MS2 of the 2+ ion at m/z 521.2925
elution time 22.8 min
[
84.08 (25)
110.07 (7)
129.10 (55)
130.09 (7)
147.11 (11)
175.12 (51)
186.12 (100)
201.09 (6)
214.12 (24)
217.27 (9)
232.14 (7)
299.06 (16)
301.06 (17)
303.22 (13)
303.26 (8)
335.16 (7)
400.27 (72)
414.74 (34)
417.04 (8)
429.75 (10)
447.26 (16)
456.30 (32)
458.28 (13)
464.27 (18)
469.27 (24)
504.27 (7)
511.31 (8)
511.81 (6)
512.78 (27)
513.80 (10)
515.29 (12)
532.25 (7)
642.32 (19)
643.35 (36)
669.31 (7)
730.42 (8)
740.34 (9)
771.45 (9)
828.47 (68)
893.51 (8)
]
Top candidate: NVGKQDPKR (99%)
Monoisotopic mass: 1040.5727 Da
Precursor mass error: -2.2 ppm
Intensity explained: 61%
Backbone bonds with an ion: 8 of 8
Taxon: Homo sapiens
Peak annotations:
84.08 Imm-K-NH3
175.12 y1
186.12 a2
214.12 b2
303.22 y2
400.27 y3
414.74 y7++
464.27 y8++
512.78 precursor-NH3++
515.29 y4
642.32 b6
643.35 y5
771.45 y6
828.47 y7

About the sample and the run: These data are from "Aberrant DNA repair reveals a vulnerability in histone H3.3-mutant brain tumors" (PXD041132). The sample under study is from Homo sapiens. The enzyme used for digestion was trypsin. These are HCD spectra acquired on Q Exactive HF.